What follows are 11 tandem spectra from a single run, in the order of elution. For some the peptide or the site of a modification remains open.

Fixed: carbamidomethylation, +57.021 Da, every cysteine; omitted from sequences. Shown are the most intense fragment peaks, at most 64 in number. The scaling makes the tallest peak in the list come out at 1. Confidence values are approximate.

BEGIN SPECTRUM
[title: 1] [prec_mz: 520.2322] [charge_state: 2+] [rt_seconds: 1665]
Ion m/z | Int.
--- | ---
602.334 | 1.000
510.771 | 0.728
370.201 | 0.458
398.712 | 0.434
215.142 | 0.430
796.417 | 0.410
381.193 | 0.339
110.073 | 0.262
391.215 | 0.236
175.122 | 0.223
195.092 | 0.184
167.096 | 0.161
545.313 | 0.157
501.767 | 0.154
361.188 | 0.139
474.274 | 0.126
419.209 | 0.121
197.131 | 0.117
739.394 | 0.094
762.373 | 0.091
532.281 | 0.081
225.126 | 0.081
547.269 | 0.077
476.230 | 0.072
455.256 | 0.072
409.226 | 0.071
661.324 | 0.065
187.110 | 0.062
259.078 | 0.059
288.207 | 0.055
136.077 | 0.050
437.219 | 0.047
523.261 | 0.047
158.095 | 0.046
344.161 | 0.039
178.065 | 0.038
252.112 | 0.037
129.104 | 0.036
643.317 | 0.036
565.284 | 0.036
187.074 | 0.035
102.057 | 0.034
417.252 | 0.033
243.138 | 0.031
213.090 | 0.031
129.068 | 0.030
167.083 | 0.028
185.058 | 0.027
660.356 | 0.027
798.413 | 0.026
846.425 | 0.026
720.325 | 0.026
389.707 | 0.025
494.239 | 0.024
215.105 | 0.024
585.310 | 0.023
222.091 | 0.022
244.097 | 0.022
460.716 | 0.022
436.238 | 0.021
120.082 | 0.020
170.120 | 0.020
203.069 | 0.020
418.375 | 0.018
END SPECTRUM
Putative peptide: EM[Oxidation]TEDELR at M+1
P(correct): 90%
Calculated mass: 1037.4335 Da; Explained intensity: 10%; Protein: Ribosome-recycling factor (frr, A0AAW9K1A7); Residues: 147-154
Matched peaks:
y1: 175.122
y6: 762.373
y4: 532.281
y5: 661.324
b2-H2O: 259.078
y2: 288.207
y1-NH3: 158.095
y5-H2O: 643.317
a1: 102.057
y3: 417.252
b2-CH4SO: 213.090

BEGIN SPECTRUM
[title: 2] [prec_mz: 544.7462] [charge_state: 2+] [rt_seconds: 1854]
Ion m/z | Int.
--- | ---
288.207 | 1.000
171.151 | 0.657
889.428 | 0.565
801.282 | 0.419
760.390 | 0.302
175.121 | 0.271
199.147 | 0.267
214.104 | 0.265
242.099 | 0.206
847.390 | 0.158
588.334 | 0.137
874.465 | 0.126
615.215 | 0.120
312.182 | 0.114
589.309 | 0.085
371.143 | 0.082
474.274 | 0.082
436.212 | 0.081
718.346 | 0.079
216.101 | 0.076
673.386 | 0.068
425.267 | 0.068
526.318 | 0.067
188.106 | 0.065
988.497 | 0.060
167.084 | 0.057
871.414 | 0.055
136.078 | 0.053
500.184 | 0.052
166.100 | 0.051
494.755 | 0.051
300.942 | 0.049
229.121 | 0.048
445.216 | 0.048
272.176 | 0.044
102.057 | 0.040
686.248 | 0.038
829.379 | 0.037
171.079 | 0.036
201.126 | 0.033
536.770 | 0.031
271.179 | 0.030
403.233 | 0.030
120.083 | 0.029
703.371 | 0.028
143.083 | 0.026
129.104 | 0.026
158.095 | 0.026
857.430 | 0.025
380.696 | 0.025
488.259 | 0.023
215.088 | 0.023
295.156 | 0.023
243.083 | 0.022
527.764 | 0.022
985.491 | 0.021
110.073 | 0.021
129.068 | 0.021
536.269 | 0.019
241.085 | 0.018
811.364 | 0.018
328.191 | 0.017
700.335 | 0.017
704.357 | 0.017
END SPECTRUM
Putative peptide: QME[Dehydrated]EDADIR
P(correct): 80%
Matched peaks:
y2: 288.207
b7: 801.282
y1: 175.121
b2-H2O: 242.099
b5: 615.215
b3: 371.143
y4: 474.274
y6: 718.346
b4: 500.184
imm. E: 102.057
b6: 686.248
y7: 829.379
y2-NH3: 271.179
y3: 403.233
y1-NH3: 158.095
y5²⁺: 295.156
b2-NH3: 243.083
y7-H2O: 811.364
y6-H2O: 700.335

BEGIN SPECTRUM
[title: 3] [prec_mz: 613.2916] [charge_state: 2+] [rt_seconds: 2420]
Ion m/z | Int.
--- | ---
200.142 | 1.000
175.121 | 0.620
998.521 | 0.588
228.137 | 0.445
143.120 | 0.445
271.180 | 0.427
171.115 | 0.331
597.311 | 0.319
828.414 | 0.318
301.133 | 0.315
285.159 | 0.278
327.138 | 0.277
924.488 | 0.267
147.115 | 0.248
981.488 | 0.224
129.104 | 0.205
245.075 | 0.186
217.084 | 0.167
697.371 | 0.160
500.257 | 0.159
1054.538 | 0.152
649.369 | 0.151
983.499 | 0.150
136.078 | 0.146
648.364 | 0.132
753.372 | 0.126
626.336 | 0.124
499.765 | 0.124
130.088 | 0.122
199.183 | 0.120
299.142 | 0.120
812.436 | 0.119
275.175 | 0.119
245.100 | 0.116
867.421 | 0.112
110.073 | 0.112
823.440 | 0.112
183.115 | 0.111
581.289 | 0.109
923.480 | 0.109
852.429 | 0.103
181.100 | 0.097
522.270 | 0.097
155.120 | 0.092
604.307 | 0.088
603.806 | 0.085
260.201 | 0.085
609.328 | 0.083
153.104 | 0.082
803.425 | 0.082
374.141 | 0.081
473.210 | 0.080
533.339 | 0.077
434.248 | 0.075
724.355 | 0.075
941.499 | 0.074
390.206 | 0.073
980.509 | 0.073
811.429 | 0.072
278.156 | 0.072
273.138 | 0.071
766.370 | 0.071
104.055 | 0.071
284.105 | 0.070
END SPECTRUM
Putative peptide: PM[Oxidation]EVFEQAMK
P(correct): 70%
Matched peaks:
y1: 147.115
y8: 981.488
y1-H2O: 129.104
y6: 753.372
y1-NH3: 130.088
b2: 245.100
prec-CH4SO²⁺: 581.289
y7: 852.429
b2-CH4SO: 181.100
b3: 374.141
b4: 473.210
y2: 278.156
imm. M: 104.055

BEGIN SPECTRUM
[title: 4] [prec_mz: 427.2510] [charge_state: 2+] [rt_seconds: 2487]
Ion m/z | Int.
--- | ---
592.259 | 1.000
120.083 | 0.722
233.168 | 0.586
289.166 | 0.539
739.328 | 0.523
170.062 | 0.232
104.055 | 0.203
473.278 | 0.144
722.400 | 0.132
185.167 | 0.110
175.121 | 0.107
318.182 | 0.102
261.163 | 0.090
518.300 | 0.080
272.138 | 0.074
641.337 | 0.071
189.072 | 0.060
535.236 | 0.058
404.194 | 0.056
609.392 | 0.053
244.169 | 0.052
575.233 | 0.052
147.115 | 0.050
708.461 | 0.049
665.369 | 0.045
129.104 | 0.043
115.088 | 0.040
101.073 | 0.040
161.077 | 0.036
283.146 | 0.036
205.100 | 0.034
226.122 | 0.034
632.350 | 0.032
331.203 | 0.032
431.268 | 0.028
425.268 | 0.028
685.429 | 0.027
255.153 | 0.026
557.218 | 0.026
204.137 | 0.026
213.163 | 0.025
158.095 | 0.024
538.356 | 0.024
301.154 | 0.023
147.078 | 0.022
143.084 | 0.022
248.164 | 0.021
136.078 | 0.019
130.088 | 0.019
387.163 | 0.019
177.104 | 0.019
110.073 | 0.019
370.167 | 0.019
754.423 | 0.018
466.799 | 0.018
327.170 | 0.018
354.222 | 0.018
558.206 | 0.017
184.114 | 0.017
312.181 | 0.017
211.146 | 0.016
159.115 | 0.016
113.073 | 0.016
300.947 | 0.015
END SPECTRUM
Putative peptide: VIYFSPK
P(correct): 65%
Matched peaks:
imm. F: 120.083
a2: 185.167
y5: 641.337
y2: 244.169
y1: 147.115
y1-H2O: 129.104
y3: 331.203
b2: 213.163
imm. Y: 136.078
y1-NH3: 130.088
y6: 754.423

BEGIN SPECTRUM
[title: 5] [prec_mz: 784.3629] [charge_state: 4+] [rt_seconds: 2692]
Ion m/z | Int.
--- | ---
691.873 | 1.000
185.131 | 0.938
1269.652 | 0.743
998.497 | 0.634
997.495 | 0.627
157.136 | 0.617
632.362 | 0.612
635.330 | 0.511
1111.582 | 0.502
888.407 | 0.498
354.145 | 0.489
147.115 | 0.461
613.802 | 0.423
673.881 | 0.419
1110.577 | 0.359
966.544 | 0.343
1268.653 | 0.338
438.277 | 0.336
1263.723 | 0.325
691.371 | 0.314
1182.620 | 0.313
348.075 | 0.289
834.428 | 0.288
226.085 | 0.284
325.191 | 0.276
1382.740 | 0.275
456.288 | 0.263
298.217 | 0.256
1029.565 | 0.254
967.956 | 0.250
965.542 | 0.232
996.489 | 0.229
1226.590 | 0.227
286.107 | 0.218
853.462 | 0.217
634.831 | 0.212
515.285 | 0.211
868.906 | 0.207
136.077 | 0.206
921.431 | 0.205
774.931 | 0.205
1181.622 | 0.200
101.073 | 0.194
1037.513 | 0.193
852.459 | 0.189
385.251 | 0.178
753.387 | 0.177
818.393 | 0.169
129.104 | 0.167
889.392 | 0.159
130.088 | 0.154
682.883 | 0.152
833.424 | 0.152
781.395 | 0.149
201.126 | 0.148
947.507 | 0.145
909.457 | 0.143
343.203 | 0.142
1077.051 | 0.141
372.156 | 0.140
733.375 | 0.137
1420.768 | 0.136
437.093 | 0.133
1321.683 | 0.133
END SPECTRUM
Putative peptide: ENQVSDQHFNPTTGYGYDDFGRDTLEK at M+1
P(correct): 60%
Matched peaks:
y23³⁺: 888.407
b3-H2O: 354.145
y1: 147.115
b2-H2O: 226.085
y17²⁺: 967.956
y15²⁺: 868.906
imm. Y: 136.077
y24³⁺: 921.431
imm. Q: 101.073
y1-H2O: 129.104
y1-NH3: 130.088
y8-H2O: 947.507
b3: 372.156

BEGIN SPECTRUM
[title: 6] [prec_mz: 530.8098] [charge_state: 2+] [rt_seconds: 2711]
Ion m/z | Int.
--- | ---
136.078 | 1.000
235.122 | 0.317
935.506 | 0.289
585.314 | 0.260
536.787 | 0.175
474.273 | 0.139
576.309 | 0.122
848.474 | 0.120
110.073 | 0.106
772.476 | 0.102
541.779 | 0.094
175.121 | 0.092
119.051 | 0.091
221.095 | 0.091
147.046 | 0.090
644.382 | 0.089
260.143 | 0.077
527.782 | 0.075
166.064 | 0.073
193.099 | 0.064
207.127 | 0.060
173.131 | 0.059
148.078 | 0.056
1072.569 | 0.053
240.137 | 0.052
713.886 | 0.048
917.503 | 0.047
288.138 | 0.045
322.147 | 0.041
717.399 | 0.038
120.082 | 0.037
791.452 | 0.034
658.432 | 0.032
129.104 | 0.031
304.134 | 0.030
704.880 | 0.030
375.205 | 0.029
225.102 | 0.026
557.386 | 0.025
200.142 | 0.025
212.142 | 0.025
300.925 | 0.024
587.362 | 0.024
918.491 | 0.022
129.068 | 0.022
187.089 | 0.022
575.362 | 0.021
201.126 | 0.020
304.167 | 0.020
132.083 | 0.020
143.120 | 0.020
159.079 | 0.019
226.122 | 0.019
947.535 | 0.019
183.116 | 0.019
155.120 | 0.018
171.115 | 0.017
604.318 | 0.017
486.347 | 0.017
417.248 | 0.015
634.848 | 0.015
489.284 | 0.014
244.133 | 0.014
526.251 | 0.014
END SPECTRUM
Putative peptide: TWNTAIVVR at M+1
P(correct): 80%
Matched peaks:
y7: 772.476
y1: 175.121
a2: 260.143
b2: 288.138
y6: 658.432
y5: 557.386
y4: 486.347

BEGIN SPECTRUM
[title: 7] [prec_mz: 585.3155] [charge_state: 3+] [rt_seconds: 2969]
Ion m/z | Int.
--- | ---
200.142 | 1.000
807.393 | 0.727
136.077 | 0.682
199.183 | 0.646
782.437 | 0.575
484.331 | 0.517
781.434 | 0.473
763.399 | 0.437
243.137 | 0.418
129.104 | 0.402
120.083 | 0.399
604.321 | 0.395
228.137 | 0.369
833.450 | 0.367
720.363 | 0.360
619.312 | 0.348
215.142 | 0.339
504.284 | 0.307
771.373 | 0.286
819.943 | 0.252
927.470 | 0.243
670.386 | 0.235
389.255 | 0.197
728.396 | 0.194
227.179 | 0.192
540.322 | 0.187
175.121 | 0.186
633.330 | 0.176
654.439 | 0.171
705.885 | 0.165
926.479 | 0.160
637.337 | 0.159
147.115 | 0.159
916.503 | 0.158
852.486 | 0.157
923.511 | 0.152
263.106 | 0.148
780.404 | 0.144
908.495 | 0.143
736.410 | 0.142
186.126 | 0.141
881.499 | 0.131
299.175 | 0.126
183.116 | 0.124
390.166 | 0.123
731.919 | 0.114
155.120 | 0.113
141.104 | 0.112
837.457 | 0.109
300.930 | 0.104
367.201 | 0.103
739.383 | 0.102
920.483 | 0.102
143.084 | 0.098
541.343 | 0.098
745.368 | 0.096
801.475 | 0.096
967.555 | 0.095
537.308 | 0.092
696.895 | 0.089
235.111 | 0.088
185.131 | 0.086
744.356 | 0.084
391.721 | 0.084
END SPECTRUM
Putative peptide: GKIEIEYLSTDDLTR at M+1
P(correct): 99%
Calculated mass: 1751.8941 Da; Explained intensity: 26%; Protein: ParB/RepB/Spo0J family partition protein (RAK27_13050, A0AAW9K135); Residues: 270-284
Matched peaks:
y7: 807.393
imm. Y: 136.077
b7: 833.450
y6: 720.363
y5: 619.312
y4: 504.284
b6: 670.386
y3: 389.255
y1: 175.121
b2: 186.126
b3-H2O²⁺: 141.104
b13²⁺: 739.383
y8: 920.483
b5: 541.343

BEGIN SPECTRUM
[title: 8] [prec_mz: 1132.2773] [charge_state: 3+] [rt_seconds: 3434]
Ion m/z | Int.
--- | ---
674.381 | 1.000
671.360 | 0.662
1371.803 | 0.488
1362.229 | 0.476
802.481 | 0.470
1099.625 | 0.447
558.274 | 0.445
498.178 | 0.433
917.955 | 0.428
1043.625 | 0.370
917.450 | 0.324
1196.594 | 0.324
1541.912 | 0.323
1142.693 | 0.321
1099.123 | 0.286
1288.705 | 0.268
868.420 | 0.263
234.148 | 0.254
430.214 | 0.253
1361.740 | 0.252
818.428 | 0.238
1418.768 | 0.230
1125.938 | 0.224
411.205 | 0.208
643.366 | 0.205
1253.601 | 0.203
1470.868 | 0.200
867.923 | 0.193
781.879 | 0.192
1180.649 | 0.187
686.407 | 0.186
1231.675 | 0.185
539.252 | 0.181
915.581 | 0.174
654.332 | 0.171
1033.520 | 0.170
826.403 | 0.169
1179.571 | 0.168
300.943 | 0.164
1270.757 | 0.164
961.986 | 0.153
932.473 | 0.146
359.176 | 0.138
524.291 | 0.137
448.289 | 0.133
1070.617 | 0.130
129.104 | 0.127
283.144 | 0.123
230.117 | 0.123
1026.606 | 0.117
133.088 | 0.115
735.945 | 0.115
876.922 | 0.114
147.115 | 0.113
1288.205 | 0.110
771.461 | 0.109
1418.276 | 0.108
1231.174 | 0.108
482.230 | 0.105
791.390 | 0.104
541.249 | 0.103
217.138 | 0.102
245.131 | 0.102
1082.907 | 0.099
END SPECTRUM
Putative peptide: FPNAQIFNTYGPTEATVAVTQVQIKPETLSK at M+2
P(correct): 90%
Other possibilities: PFNAQIFNTYGPTEATVAVTQVQIKPETLSK at M+2, 10%
Calculated mass: 3391.7664 Da; Explained intensity: 75%; Protein: D-alanine--D-alanyl carrier protein ligase (dltA, A0AAW9K4U0); Residues: 288-318
Matched peaks (first sequence):
y6: 674.381
b6: 671.360
y12: 1371.803
y7: 802.481
y21²⁺ iso1: 1099.625
b5: 558.274
y9: 1043.625
b10: 1196.594
y14: 1541.912
y10: 1142.693
y21²⁺: 1099.123
y24²⁺ iso1: 1288.705
y2: 234.148
b4: 430.214
y25²⁺: 1361.740
b7: 818.428
y26²⁺ iso1: 1418.768
prec-NH3³⁺: 1125.938
internal-PNAQ: 411.205
a6: 643.366
b11: 1253.601
y13: 1470.868
y22²⁺: 1180.649
y12²⁺: 686.407
y23²⁺ iso1: 1231.675
b6-NH3: 654.332
b9: 1033.520
b10-NH3: 1179.571
y11: 1270.757
b8: 932.473
b3: 359.176
internal-PNAQI: 524.291
y4: 448.289
y20²⁺: 1070.617
y1-H2O: 129.104
internal-PNA: 283.144
internal-TQ: 230.117
y9-NH3: 1026.606
y13²⁺: 735.945
y1: 147.115
y24²⁺: 1288.205
y14²⁺: 771.461
y26²⁺: 1418.276
y23²⁺: 1231.174
b5-NH3: 541.249
a2: 217.138
b2: 245.131

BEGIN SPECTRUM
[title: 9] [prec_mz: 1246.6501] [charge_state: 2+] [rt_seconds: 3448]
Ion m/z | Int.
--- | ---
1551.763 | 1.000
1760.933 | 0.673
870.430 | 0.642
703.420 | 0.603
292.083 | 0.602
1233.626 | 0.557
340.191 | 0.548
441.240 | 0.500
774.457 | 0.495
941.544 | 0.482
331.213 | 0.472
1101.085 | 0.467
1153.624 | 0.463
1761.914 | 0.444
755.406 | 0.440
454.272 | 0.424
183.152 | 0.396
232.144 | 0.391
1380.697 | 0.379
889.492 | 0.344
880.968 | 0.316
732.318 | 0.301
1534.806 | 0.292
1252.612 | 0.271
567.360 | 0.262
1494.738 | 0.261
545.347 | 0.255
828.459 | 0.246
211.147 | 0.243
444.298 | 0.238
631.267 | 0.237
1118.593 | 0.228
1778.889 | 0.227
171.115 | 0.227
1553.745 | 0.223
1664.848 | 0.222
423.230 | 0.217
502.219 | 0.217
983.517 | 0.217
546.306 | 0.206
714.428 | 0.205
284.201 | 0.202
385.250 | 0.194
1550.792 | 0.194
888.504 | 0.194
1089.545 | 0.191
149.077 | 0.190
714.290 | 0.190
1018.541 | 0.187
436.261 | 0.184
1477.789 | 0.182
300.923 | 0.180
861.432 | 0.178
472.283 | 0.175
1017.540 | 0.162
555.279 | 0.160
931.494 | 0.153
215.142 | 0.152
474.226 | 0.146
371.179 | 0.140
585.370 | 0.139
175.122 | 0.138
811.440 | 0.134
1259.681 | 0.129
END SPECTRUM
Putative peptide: AVITSLENLGNFN[Deamidated]TENAGTTIVRG
P(correct): 90%
Other possibilities: AVITSLENLGNFNTEN[Deamidated]AGTTIVRG, 5%
Calculated mass: 2491.2554 Da; Explained intensity: 44%; Protein: Carbamate kinase (arcC, A0AAW9JQ06); Residues: 291-314
Matched peaks (first sequence):
y15: 1551.763
y7: 703.420
y12: 1233.626
y8: 774.457
b9: 941.544
y3: 331.213
b5-H2O: 454.272
y2: 232.144
y13: 1380.697
b6-H2O: 567.360
y14: 1494.738
y5: 545.347
b8: 828.459
y4: 444.298
y11: 1118.593
y17: 1778.889
b2: 171.115
y16: 1664.848
b3: 284.201
b4: 385.250
y9: 888.504
y10 iso1: 1018.541
b5: 472.283
y10: 1017.540
internal-IT: 215.142
b6: 585.370
b12: 1259.681

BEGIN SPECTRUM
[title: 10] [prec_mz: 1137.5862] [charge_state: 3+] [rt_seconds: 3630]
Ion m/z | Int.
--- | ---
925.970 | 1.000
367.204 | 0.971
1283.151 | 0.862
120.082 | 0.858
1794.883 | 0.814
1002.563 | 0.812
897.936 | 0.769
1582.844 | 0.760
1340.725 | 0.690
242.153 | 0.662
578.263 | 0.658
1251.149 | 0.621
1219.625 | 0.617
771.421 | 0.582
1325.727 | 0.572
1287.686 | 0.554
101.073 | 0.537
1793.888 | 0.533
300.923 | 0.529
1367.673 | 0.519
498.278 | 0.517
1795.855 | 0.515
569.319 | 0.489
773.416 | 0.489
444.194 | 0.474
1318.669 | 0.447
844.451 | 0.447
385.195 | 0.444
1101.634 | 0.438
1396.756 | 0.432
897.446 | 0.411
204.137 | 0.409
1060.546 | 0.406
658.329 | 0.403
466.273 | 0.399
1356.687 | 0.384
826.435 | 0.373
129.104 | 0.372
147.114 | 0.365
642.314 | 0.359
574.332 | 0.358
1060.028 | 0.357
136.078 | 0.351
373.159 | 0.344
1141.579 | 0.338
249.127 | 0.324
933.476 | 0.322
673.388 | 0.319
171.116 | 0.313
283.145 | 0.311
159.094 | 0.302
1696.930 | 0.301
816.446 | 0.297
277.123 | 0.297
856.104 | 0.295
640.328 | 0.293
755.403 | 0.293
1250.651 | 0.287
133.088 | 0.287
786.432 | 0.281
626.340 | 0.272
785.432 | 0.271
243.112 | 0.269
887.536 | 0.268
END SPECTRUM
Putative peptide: unassigned

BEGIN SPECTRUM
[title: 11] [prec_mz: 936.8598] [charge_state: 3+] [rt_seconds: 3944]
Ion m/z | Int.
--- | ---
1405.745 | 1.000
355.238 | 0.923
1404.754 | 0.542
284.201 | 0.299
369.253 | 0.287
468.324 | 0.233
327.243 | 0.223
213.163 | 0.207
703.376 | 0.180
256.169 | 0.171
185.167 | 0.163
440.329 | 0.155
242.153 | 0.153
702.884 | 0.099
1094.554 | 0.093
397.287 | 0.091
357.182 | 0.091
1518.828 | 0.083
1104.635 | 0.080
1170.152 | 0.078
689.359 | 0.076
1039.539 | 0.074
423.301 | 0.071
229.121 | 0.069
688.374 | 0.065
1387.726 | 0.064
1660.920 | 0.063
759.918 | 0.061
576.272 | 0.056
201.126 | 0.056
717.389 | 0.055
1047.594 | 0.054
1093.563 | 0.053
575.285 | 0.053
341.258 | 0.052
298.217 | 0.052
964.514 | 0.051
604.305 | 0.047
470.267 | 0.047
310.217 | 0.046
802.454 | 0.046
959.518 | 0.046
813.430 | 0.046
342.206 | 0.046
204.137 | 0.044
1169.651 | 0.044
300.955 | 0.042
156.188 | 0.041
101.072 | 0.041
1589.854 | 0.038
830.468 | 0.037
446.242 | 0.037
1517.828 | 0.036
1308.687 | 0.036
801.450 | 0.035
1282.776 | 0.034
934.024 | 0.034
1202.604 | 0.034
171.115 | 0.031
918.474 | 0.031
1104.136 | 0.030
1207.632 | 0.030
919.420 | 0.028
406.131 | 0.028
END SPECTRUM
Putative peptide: DLQLMINLLKPTYFIPVQGEYRR at M+1
P(correct): 90%
Calculated mass: 2806.5204 Da; Explained intensity: 9%; Protein: Ribonuclease J (rnj, A0AAW9K6W0); Residues: 370-392
Matched peaks:
b3: 357.182
y18²⁺ iso1: 1104.635
y19²⁺ iso1: 1170.152
b2: 229.121
a2: 201.126
y17²⁺: 1047.594
b4: 470.267
y13²⁺: 813.430
y19²⁺: 1169.651
imm. Q: 101.072
y15²⁺: 934.024
y18²⁺: 1104.136

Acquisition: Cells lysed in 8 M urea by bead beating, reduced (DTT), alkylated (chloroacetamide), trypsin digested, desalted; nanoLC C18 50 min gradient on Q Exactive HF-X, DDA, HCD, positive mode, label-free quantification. Experimental condition: material: bacterial cells; medium: meat simulation medium; time: exponential growth phase. Proteolysis: trypsin. Instrument: Q Exactive HF-X; fragmentation: HCD.